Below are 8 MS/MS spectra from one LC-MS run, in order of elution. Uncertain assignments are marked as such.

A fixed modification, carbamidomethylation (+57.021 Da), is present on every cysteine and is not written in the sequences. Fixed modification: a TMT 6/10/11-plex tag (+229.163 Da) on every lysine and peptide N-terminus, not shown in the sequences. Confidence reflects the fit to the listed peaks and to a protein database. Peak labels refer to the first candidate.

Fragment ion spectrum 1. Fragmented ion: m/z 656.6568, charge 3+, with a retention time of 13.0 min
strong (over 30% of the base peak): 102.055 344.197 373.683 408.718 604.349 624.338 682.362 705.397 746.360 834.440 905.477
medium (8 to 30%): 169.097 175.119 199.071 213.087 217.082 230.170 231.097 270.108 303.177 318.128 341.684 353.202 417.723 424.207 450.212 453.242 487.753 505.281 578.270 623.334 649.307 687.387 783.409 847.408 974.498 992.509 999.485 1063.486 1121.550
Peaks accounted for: imm(E) (102.055); int. PA (169.097); y1 (175.119); int. SE-H2O (199.071); int. TE-H2O (213.087); int. SE (217.082); tag ion (230.170); int. TE (231.097); y2 (303.177); int. SET (318.128); y6-CH4SO(2+) (341.684); y6(2+) (373.683); y7(2+) (424.207); y3 (450.212); b3 (505.281); y4 (578.270); b4 (604.349); y5 (649.307); y6-CH4SO (682.362); b5-H2O (687.387); b5 (705.397); y6 (746.360); y7-CH4SO (783.409); b6 (834.440); y7 (847.408); b7 (905.477); b8-H2O (974.498); b8 (992.509); y9-CH4SO (999.485); y9 (1063.486); b9 (1121.550)
Sequences that fit: {"TSSVTEASETPAQM(ox)QR": "99%"}
Modified residues: oxidation on M14 | Monoisotopic mass: 1966.9469 Da | Observed mass: 1966.949 Da | Order not fixed by the main ion series: T1-S3

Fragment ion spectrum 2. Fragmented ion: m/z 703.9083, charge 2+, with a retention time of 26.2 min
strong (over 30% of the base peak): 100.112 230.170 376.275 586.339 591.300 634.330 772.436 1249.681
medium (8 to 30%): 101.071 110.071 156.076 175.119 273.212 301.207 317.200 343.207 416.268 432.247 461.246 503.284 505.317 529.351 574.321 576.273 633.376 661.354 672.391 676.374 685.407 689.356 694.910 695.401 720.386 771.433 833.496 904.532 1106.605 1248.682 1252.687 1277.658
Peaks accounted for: imm(Q) (101.071); tag ion (230.170); a1 (273.212); b1 (301.207); y1 (376.275); b2 (432.247); b3 (503.284); y2 (505.317); b4 (574.321); y3 (633.376); b5 (661.354); y5 (833.496); y6 (904.532); y8 (1106.605)
Sequences that fit: {"AMAASLQEK": "99%"}
Modified residues: only the fixed ones | Monoisotopic mass: 1405.8005 Da | Observed mass: 1405.802 Da | Order not fixed by the main ion series: none

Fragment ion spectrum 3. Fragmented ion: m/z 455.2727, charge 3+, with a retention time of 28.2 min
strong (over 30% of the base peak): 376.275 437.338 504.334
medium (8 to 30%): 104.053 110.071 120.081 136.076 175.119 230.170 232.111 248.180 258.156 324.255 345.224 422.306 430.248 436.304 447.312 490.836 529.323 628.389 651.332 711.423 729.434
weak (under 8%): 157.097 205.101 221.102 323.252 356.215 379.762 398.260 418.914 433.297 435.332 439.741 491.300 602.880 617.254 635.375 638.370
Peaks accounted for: imm(M) (104.053); tag ion (230.170); y1 (376.275); b2 (430.248); y2 (447.312); y3 (504.334); b3 (529.323); b4 (628.389); y4 (635.375); b5-H2O (711.423); b5 (729.434)
Sequences that fit: {"EAVVTMGAK": "99%"}
Modified residues: only the fixed ones | Monoisotopic mass: 1362.7947 Da | Observed mass: 1362.796 Da | Order not fixed by the main ion series: E1-A2

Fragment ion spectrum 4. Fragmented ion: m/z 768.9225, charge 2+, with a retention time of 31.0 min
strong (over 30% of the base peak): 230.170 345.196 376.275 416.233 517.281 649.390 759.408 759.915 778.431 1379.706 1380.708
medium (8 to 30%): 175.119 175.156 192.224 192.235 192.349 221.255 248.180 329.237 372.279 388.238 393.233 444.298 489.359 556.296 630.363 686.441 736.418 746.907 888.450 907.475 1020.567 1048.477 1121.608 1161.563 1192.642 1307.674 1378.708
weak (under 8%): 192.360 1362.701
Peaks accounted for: tag ion (230.170); b1 (345.196); y1 (376.275); a2 (388.238); b2 (416.233); y2 (489.359); b3 (517.281); b4 (630.363); y3 (649.390); b5 (759.408); p-H2O(2+) (759.915); y4 (778.431); b6 (888.450); y5 (907.475); y6 (1020.567); b7 (1048.477); y7 (1121.608); b8 (1161.563); y8 (1192.642)
Sequences that fit: {"DATLEECLK": "99%"}
Modified residues: only the fixed ones | Monoisotopic mass: 1535.8271 Da | Observed mass: 1535.830 Da | Order not fixed by the main ion series: none

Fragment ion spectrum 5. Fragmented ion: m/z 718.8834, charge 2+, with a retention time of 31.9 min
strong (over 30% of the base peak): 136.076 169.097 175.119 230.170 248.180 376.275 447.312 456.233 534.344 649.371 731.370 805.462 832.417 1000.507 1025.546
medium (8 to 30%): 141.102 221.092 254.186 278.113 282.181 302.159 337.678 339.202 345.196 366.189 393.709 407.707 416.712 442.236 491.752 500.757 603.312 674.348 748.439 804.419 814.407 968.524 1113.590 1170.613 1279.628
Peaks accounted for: imm(Y) (136.076); y1 (175.119); tag ion (230.170); b1 (345.196); b6-H2O (832.417)
Sequences that fit: {"DYEAAAVALER": "60%"}
Observed mass: 1435.752 Da

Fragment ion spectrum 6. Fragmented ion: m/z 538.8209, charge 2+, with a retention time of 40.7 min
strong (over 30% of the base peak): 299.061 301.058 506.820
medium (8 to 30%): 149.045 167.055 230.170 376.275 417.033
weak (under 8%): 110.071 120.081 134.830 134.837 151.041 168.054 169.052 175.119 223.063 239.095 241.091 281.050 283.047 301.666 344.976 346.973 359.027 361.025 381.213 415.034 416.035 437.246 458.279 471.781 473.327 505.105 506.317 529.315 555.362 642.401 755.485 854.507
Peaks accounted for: y1 (175.119); tag ion (230.170); y5-NH3(2+) (301.666); b2 (458.279); p-CH4SO(2+) (506.820); b3 (529.315); y5-CH4SO (555.362); b4 (642.401); b5 (755.485)
Sequences that fit: {"LDALLM(ox)R": "90%"}
Modified residues: oxidation on M6 | Monoisotopic mass: 1075.6263 Da | Observed mass: 1075.627 Da | Order not fixed by the main ion series: L1-D2

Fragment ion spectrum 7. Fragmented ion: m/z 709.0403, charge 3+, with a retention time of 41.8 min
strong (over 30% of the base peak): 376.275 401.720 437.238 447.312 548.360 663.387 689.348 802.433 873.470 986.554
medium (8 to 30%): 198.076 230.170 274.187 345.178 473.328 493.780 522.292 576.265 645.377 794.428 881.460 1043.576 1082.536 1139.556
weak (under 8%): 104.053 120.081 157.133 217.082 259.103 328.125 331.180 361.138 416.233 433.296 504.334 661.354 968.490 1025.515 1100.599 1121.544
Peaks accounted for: imm(M) (104.053); int. DT (217.082); tag ion (230.170); int. GGGS (259.103); y1 (376.275); b2 (416.233); y2 (447.312); y3 (548.360); b3 (576.265); y4-H2O (645.377); a4 (661.354); y4 (663.387); b4 (689.348); y5 (794.428); b5 (802.433); b6 (873.470); y6 (881.460); y7 (968.490); b7 (986.554); y8 (1025.515); b8 (1043.576); y9 (1082.536); b9 (1100.599); y10-H2O (1121.544); y10 (1139.556)
Sequences that fit: {"ADCILAIGGGSSMDTAK": "99%"}
Modified residues: only the fixed ones | Monoisotopic mass: 2124.0961 Da | Observed mass: 2124.099 Da | Order not fixed by the main ion series: A1-D2

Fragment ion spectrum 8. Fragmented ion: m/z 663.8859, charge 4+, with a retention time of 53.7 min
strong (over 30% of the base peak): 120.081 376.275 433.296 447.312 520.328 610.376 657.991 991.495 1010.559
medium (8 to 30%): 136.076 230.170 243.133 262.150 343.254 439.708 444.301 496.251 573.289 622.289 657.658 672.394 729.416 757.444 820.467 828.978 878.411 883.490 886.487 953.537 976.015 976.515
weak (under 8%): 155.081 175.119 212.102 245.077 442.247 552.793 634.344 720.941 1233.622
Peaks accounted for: int. GP (155.081); int. GPG (212.102); tag ion (230.170); int. EL (243.133); b1 (343.254); y1 (376.275); y2 (433.296); b2 (444.301); y3 (520.328); b4 (672.394); y11(2+) (720.941); b5 (729.416); y13-NH3(2+) (820.467); y13(2+) (828.978); b7 (883.490); b16(2+) (953.537); b17(2+) (1010.559)
Sequences that fit: {"LTPMGPGISELRPVLDNLSGK": "99%"}
Modified residues: only the fixed ones | Monoisotopic mass: 2651.5086 Da | Observed mass: 2651.514 Da | Order not fixed by the main ion series: P3-M4, P6-G7, S9-E10, L11-D16
Probable second peptide in the scan: TM(ox)GVDELIEFYAK [z=3] - y2 (447.312); y3 (610.376); b4 (634.344); y4 (757.444); b6 (878.411); y5 (886.487); b7 (991.495); b9 (1233.622)

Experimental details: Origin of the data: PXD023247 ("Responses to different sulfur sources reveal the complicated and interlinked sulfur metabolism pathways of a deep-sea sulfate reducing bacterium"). The sample comes from Oceanidesulfovibrio marinus. Conditions of this sample: run type: fraction series; strain: CS1; material: cells. Peptides were generated by digestion with trypsin. Instrument and fragmentation method: Q Exactive Plus, HCD.